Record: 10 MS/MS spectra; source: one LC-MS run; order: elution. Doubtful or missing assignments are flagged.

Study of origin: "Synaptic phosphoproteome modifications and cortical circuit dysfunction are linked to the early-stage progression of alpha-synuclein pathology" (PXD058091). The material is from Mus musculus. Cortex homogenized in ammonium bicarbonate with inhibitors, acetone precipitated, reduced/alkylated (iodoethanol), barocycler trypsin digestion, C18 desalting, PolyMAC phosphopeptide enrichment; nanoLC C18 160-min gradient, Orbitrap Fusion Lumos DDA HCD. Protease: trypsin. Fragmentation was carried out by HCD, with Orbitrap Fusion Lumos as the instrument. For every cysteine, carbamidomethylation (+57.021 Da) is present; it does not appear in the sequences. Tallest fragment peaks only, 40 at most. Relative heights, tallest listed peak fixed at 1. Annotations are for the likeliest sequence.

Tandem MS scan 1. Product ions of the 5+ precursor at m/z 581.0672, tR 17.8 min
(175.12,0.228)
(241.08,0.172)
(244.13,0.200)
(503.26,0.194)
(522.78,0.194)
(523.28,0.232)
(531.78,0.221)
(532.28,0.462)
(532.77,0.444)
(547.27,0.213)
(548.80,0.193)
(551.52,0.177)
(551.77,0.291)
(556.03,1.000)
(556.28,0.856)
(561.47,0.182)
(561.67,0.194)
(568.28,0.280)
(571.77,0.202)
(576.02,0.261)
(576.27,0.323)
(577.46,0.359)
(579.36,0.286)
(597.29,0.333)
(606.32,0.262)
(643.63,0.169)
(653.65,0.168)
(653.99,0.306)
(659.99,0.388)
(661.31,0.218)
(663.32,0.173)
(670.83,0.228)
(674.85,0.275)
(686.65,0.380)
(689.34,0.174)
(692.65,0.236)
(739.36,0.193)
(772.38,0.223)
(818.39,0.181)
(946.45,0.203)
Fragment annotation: y1 175.12, y5 503.26, y11++ 597.29, y12++ 670.83, y13++ 739.36, y15+++ 568.28, parent-NH3^5 577.46
Sequences that fit:
* HSY[Phospho]TPTTSRSPQHFHRPGNEPSSGR with an M+1 precursor (less likely, 30%)
* HS[Phospho]YTPTTSRSPQHFHRPGNEPSSGR with an M+1 precursor (less likely, 30%)
* HSYT[Phospho]PTTSRSPQHFHRPGNEPSSGR with an M+1 precursor (less likely, 20%)
* HSYTPTTSRS[Phospho]PQHFHRPGNEPSSGR with an M+1 precursor (less likely, 5%)

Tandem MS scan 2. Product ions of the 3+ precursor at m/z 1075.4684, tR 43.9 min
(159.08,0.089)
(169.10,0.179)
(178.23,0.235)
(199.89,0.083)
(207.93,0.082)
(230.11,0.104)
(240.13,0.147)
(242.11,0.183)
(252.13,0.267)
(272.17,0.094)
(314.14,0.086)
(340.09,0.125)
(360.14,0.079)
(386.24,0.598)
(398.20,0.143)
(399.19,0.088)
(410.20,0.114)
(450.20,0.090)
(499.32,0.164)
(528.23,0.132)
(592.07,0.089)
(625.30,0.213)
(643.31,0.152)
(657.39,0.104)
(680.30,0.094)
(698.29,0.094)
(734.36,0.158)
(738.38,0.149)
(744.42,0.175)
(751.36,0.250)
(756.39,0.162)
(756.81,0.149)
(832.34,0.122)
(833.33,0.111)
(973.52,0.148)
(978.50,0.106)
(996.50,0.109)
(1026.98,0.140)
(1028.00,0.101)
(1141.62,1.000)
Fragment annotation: y4 386.24, y5 499.32, y7 657.39, y8 744.42, y10 973.52, y12 1141.62, y20++ 978.50, b2 159.08, b3 340.09, b3-H3PO4 242.11, b5-H3PO4 410.20, internal-PA 169.10, internal-TQ 230.11, internal-PAA 240.13, internal-PATQ 398.20, internal-PATEE 528.23
Sequences that fit:
* SAT[Phospho]PAT[Phospho]DGRAT[Phospho]PATEESTVPATQSSALPAAK (less likely, 35%)
* SAT[Phospho]PATDGRAT[Phospho]PATEES[Phospho]TVPATQSSALPAAK (less likely, 15%)
* SAT[Phospho]PATDGRAT[Phospho]PATEEST[Phospho]VPATQSSALPAAK (less likely, 5%)
* SAT[Phospho]PATDGRAT[Phospho]PAT[Phospho]EESTVPATQSSALPAAK (less likely, 5%)

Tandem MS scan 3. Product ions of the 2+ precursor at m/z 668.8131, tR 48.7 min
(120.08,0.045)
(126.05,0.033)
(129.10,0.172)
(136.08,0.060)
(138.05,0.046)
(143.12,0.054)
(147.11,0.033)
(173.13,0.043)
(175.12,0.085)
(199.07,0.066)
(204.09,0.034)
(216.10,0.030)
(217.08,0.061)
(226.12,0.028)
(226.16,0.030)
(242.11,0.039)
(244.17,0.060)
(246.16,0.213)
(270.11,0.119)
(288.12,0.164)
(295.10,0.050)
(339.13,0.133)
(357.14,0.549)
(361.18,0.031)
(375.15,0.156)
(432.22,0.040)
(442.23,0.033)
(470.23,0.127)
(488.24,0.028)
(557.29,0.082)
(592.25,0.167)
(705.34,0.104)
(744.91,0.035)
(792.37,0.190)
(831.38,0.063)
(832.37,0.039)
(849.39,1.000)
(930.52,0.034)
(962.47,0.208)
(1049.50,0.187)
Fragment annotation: y1 175.12, y2 246.16, y3 361.18, y4 432.22, y5 592.25, y6 705.34, y7 792.37, y8 849.39, y9 962.47, y10 1049.50, b2 217.08, b3 288.12, b4 375.15, b5 488.24, y8-H2O 831.38, y8-NH3 832.37, b2-H2O 199.07, b3-H2O 270.11, b4-H2O 357.14, b5-H2O 470.23
Sequences that fit:
* [Formyl]-TSASIGSLCADAR (highly likely, 90%)
Modified residues: formylation on the N-terminus | Formula: C52H89N17O22S | Precursor mass error: +2.1 ppm | Explained intensity: 77% | Species: Mus musculus

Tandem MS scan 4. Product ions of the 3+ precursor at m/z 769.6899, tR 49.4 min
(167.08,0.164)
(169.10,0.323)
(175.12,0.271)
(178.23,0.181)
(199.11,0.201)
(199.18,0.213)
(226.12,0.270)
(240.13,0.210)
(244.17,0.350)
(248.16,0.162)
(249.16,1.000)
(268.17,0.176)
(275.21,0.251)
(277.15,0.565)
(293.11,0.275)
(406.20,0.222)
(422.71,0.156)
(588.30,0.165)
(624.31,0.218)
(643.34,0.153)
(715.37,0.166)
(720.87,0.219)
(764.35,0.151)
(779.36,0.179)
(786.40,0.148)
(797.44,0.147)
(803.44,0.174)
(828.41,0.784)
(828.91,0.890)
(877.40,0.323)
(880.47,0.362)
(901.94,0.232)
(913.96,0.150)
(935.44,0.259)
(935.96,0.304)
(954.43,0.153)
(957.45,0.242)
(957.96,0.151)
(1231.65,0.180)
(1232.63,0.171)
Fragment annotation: y2 275.21, y10 1231.65, y12++ 764.35, y14++ 877.40, b2 277.15, b3 406.20, b6 779.36, y14-H3PO4++ 828.41, y15-H3PO4++ 901.94, a2 249.16, y14-H3PO4++ 13C 828.91
Sequences that fit:
* IYEFPET[Phospho]DDEEENKLVKK with an M+1 precursor (highly likely, 90%)
Modified residues: phosphorylation on T7 | Formula: C99H153N22O39P | Explained intensity: 44% | Species: Mus musculus

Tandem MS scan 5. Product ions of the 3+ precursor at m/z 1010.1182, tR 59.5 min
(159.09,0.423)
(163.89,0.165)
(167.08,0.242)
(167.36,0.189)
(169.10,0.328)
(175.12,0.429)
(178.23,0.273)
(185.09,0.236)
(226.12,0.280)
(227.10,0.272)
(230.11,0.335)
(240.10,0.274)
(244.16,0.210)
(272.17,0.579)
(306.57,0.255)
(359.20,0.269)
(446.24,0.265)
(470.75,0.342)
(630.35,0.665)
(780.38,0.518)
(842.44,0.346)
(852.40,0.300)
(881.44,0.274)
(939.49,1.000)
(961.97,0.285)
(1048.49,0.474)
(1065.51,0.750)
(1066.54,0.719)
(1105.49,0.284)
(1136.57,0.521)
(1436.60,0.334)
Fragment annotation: y1 175.12, y2 272.17, y3 359.20, y4 446.24, y6 630.35, y8 842.44, y9 939.49, b10 1048.49, b11 1105.49, y11-H3PO4 1065.51, y12-H3PO4 1136.57, internal-SP-H2O 167.08, internal-SP 185.09, internal-TQ 230.11, imm(W) 159.09
Sequences that fit:
* GSWPHPTGLDGGSGETQEAGS[Phospho]PPDLASSPR with an M+1 precursor (highly likely, 90%)
Modified residues: phosphorylation on S21 | Formula: C124H188N37O50P | Explained intensity: 58% | Species: Mus musculus

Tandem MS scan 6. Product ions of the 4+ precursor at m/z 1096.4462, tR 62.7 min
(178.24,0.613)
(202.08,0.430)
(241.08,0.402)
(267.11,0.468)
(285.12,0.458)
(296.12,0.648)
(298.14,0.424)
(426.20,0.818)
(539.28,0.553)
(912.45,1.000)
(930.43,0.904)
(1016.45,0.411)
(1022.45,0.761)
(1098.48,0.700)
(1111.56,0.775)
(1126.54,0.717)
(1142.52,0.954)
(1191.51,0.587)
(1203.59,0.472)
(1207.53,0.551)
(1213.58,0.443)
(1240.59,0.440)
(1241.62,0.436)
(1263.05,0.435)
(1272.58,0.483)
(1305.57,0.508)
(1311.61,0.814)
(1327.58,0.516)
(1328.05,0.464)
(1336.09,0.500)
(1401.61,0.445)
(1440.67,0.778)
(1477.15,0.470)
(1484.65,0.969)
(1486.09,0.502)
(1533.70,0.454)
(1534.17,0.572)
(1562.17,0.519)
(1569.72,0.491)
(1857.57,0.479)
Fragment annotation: y8 912.45, y10 1111.56, y11 1240.59, y12 1311.61, y13 1440.67, y14 1569.72, y21++ 1142.52, y24++ 1336.09, y27++ 1484.65, y28+++ 1022.45, b2 202.08, y23-NH3++ 1263.05, y24-NH3++ 1327.58, b3-H3PO4 285.12, internal-PAE 298.14
Sequences that fit:
* NST[Phospho]PSEPDS[Phospho]GQGPPAEEEEGEEEAAKEEAEAQGVRDHESL with an M+1 precursor (about even, 40%)
* NST[Phospho]PS[Phospho]EPDSGQGPPAEEEEGEEEAAKEEAEAQGVRDHESL with an M+1 precursor (about even, 40%)

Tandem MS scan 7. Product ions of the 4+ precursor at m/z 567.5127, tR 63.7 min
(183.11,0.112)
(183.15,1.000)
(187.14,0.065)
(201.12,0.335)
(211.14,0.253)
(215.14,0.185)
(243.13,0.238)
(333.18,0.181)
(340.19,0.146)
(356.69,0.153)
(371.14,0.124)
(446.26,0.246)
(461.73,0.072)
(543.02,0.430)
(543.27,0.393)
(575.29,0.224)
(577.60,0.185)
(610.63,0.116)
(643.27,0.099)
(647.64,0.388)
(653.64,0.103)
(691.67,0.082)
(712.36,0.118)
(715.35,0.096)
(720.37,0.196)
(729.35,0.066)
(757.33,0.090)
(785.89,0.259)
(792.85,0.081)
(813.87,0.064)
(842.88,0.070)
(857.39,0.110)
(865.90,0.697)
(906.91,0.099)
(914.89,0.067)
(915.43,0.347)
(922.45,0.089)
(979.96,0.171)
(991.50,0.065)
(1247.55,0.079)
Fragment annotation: y3 333.18, y4 446.26, y6 712.36, y6++ 356.69, y14++ 914.89, b2 211.14, b3 340.19, y12-H3PO4++ 720.37, y13-H3PO4++ 785.89, y14-H3PO4++ 865.90, y15-H3PO4++ 915.43, y16-H3PO4++ 979.96, b12-H3PO4++ 729.35, a2 183.15, parent-H3PO4++++ 543.02, internal-IE-CO 215.14, internal-IE 243.13, internal-PS[Phospho]LHEI 757.33, parent-H3PO4++++ 13C 543.27
Sequences that fit:
* PIEVCMYREPS[Phospho]LHEIGEK (almost certain, 99%)
Modified residues: phosphorylation on S11 | Formula: C95H152N25O33PS2 | Precursor mass error: +2.4 ppm | Explained intensity: 66% | Species: Mus musculus

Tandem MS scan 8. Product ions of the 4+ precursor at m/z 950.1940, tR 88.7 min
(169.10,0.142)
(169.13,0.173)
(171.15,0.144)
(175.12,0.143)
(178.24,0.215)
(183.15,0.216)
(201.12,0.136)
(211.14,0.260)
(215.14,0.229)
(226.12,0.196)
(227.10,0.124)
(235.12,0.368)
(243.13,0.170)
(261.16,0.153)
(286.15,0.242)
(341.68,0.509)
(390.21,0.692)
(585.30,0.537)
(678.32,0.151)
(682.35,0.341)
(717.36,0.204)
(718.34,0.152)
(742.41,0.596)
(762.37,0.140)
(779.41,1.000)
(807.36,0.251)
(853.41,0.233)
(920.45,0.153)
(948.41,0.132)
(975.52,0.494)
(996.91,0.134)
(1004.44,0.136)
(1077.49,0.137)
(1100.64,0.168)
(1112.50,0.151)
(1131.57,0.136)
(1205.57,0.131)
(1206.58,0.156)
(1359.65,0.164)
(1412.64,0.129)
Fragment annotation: y1 175.12, y5 585.30, y6 682.35, y6++ 341.68, y7 779.41, y7++ 390.21, y9 975.52, b2 286.15, y7-NH3 762.37, b9-H3PO4 1112.50, b18-H3PO4++ 1004.44, internal-LP-CO 183.15, internal-LP 211.14, internal-PE 227.10
Sequences that fit:
* RES[Phospho]KEQQEDSSATSFSDLPLYLDDPVPPPSPER with an M+1 precursor (about even, 40%)
* RESKEQQEDS[Phospho]SATSFSDLPLYLDDPVPPPSPER with an M+1 precursor (less likely, 15%)
* RESKEQQEDSS[Phospho]ATSFSDLPLYLDDPVPPPSPER with an M+1 precursor (less likely, 10%)
* RESKEQQEDSSATS[Phospho]FSDLPLYLDDPVPPPSPER with an M+1 precursor (less likely, 10%)

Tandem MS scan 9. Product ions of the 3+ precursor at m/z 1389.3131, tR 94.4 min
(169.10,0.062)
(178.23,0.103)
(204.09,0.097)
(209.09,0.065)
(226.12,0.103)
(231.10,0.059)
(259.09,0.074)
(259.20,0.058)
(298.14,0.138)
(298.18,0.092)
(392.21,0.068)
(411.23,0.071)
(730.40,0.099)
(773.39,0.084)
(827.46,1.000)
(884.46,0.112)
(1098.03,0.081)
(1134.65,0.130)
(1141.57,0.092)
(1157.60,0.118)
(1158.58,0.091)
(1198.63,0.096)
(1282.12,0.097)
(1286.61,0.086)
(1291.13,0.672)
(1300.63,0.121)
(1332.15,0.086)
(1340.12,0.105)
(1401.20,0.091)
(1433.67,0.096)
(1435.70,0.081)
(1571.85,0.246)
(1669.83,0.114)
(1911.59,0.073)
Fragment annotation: none
Sequences that fit: unassigned

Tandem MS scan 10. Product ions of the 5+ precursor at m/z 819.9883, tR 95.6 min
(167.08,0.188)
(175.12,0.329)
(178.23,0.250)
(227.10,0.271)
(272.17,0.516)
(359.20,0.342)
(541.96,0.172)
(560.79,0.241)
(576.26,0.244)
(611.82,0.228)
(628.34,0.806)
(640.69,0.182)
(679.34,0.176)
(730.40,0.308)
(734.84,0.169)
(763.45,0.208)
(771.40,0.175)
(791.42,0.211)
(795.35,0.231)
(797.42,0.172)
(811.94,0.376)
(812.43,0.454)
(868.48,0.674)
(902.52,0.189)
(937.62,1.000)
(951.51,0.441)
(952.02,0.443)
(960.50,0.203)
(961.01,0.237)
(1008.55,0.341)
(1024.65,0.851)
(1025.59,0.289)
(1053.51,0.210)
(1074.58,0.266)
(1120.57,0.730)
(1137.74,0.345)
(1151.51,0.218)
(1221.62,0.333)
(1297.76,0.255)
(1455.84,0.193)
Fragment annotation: y1 175.12, y2 272.17, y3 359.20, y6 628.34, y7 795.35, y10 1151.51, y10++ 576.26, b6 791.42, b12++ 730.40, b13++ 811.94, b14++ 868.48, b16++ 960.50, y10-H3PO4 1053.51, b16-H2O++ 951.51, b16-NH3++ 952.02, b17-NH3++ 1008.55, b13++ 13C 812.43
Sequences that fit:
* RLS[Phospho]LQLPILHHAYLPSIGGVDASCVS[Phospho]PCVS[Phospho]PTASPR (about even, 50%)
* RLS[Phospho]LQLPILHHAYLPS[Phospho]IGGVDASCVSPCVS[Phospho]PTASPR (less likely, 15%)
* RLS[Phospho]LQLPILHHAYLPSIGGVDAS[Phospho]CVSPCVS[Phospho]PTASPR (less likely, 10%)